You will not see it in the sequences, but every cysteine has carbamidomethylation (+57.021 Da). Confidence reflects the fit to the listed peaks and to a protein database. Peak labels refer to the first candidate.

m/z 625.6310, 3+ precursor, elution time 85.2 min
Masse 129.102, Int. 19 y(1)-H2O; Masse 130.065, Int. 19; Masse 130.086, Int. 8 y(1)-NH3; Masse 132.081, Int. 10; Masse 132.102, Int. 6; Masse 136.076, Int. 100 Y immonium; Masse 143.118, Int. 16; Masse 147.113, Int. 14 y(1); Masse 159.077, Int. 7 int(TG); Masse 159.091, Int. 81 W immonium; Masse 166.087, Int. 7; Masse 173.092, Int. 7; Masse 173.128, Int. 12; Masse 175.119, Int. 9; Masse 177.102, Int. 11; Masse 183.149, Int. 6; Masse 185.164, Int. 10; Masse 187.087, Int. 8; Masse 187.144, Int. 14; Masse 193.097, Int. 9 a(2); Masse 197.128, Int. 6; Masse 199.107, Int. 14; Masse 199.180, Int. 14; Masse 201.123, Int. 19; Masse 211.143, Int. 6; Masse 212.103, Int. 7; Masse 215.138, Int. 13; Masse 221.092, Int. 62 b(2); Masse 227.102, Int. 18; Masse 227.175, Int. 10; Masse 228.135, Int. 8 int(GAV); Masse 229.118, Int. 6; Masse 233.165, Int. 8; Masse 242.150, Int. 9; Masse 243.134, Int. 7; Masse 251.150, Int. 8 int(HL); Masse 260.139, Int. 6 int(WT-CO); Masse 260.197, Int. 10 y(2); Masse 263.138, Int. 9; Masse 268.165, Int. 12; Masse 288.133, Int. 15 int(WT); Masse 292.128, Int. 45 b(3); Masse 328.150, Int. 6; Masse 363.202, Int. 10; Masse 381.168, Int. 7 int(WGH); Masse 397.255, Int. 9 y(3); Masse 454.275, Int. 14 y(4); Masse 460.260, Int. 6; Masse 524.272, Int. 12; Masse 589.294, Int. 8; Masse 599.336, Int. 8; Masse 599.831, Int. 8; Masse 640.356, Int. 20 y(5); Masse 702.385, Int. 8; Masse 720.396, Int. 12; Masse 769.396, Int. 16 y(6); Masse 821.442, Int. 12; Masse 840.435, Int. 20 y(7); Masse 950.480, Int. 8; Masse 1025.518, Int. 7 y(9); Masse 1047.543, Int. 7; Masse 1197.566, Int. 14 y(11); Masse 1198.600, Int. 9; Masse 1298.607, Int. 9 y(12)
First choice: YGAVWTGDNAAEWGHLK (confident, 99%)
Mods: none | Chemical formula: C86H119N23O25 | Theoretical neutral mass: 1873.8747 Da | Explained intensity: 55% | Bonds covered: 12 of 16 | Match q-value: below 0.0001 | Protein match: Uncharacterized protein isoform X1 (ganaba, A0AC58JGY4) | Protein positions: 608-624 | Species: Danio rerio | Residues the ladder does not order: Y1-G2, V4-W5, G7-D8, N9-A10

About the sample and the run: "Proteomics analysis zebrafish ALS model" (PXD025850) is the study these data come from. Species sampled: Danio rerio. Experimental condition: material: whole larvae; time: 6 days post fertilization. Protein cleavage by trypsin. The mass spectrometer was Q Exactive.